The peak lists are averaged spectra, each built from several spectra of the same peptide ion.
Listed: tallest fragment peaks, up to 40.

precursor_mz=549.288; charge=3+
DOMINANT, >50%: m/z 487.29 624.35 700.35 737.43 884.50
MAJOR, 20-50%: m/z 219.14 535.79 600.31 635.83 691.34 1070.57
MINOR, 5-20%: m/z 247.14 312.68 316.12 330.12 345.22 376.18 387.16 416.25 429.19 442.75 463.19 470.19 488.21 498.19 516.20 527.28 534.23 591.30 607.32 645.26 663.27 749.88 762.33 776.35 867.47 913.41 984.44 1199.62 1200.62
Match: FVEAEWFLHAALGR (99%)
Mods: none | Calculated mass: 1644.8413 Da | Bonds covered: 11 of 13 | Order taken from the database: L12-R14
Fragment ions: 345.22: y3, 416.25: y4, 487.29: y5, 624.35: y6, 312.68: y6^2, 737.43: y7, 884.50: y8, 442.75: y8^2, 1070.57: y9, 535.79: y9^2, 1199.62: y10, 600.31: y10^2, 635.83: y11^2, 700.35: y12^2, 749.88: y13^2, 247.14: b2, 376.18: b3, 762.33: b6, 607.32: y6-NH3, 867.47: y8-NH3, 527.28: y9-NH3^2, 591.30: y10-H2O^2, 691.34: y12-H2O^2, 219.14: a2, 316.12: internal EW, 330.12: internal EAE, 387.16: internal AEW, 429.19: internal VEAE, 463.19: internal EWF, 516.20: internal EAEW, 534.23: internal AEWF, 1200.62: y10 13C

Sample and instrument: The sample derives from Zea mays. Ion dissociation was performed by CID.